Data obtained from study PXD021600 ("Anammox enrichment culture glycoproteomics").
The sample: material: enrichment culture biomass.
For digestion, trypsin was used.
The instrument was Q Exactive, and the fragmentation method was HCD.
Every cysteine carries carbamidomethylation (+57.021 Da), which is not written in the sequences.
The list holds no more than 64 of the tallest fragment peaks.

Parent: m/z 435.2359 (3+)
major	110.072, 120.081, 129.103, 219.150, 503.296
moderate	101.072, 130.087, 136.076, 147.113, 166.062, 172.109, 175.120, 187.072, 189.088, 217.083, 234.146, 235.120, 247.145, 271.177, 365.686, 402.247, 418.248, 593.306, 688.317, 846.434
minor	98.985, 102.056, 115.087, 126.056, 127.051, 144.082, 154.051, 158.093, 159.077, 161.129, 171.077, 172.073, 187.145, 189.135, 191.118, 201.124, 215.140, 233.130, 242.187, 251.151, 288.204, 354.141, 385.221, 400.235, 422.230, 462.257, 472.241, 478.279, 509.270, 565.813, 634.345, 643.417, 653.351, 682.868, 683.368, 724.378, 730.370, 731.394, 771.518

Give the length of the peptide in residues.
11 residues.

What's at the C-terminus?
It is arginine (R).

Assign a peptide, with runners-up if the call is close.
SELKDDITNLR (confident)

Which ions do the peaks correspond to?
102.06 E immonium | 158.09 y1-NH3 | 175.12 y1 | 189.09 a2 | 217.08 b2 | 271.18 y2-NH3 | 288.20 y2 | 385.22 y3-NH3 | 402.25 y3 | 472.24 internal LKDD | 503.30 y4 | 688.32 b6 | 846.43 y7

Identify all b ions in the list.
b2 and b6.